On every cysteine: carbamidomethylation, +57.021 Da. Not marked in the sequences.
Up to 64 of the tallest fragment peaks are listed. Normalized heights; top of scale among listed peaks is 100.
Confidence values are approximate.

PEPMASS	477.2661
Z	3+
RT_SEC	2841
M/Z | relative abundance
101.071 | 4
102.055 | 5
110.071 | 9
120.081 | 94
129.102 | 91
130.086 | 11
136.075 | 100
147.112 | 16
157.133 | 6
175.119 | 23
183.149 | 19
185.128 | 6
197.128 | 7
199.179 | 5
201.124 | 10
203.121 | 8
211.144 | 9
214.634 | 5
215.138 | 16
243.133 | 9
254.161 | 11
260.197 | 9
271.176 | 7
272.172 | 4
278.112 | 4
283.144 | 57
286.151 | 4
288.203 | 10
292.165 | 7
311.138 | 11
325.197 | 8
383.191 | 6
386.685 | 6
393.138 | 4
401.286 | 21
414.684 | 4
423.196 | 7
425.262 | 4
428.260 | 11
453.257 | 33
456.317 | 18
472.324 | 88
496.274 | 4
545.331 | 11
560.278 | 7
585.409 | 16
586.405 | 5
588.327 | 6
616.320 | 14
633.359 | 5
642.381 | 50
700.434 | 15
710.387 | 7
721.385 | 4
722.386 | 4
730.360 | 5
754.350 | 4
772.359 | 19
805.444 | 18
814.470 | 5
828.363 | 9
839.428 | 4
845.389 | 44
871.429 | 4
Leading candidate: RPAQYNDIALLR
Match probability: 90%
PTMs: none | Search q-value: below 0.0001 | Neutral mass: 1428.776 Da | Order taken from the database: R1-P2
Interpreted peaks: imm(Q) = 101.071, imm(Y) = 136.075, IA-CO internal = 157.133, y1 = 175.119, IA internal = 185.128, b2 = 254.161, y2-NH3 = 271.176, YN internal = 278.112, y2 = 288.203, b3 = 325.197, YND internal = 393.138, y3 = 401.286, b7-NH3++ = 414.684, b7++ = 423.196, a4 = 425.262, b4 = 453.257, y4 = 472.324, y5 = 585.409, a5 = 588.327, b5 = 616.320, y6 = 700.434, b6 = 730.360, y7 = 814.470, b7-NH3 = 828.363, b7 = 845.389

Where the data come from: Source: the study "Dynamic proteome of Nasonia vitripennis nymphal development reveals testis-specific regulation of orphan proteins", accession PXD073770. Species sampled: Nasonia vitripennis. The sample was digested using trypsin. The instrument was Q Exactive HF.